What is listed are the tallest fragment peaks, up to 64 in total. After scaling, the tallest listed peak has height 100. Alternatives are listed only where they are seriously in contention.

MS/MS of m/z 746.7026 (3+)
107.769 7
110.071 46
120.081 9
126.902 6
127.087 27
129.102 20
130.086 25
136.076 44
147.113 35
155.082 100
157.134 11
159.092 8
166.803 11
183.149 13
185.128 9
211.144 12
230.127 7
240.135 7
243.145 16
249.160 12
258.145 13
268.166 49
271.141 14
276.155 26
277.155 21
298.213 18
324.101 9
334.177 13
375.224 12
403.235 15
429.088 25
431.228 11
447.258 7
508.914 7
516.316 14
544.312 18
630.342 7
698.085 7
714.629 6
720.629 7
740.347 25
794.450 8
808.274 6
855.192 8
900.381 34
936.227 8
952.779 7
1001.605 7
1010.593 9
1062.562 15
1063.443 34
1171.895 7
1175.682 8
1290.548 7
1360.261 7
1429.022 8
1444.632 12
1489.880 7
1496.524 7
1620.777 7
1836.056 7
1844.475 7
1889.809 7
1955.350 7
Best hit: PGLYLIHGPNLYC[Carbamidomethyl]YSDVEK - 99%
Modifications: carbamidomethylation on C13
Theoretical neutral mass: 2237.0827 Da
Precursor error: +1.5 ppm
Share of listed intensity explained: 66%
Protein match: Hemopexin (HPX, P02790)
Protein's organism: Homo sapiens
Stretches of unproven order: P1-G2, I6-H7, G8-P9, Y14-D16
Peak annotations:
y(1) 147.113
y(2) 276.155
y(3) 375.224
y(6) 740.347
y(7) 900.381
y(8) 1063.443
y(10) 1290.548
y(12) 1444.632
b(2) 155.082
b(3) 268.166
b(4) 431.228
b(5) 544.312
b(7) 794.450
b(10) 1062.562
y(1)-H2O 129.102
y(1)-NH3 130.086
y(2)-H2O 258.145
a(2) 127.087
a(4) 403.235
a(5) 516.316
LY-CO internal 249.160
LY internal 277.155
YC[Carbamidomethyl] internal 324.101
GLY internal 334.177
GLYL internal 447.258
Imm-H 110.071
Imm-Y 136.076

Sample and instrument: Derived from Homo sapiens. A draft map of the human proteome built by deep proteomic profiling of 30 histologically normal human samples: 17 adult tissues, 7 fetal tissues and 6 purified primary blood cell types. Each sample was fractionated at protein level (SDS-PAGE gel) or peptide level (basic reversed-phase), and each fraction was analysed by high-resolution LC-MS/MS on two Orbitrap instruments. Sample conditions: clinical group: histologically normal; time: adult; material: monocytes; extract: SDS-PAGE gel protein fractionation; method: gel fractionation, LTQ Orbitrap Velos; fraction: 20. Fragmented by HCD.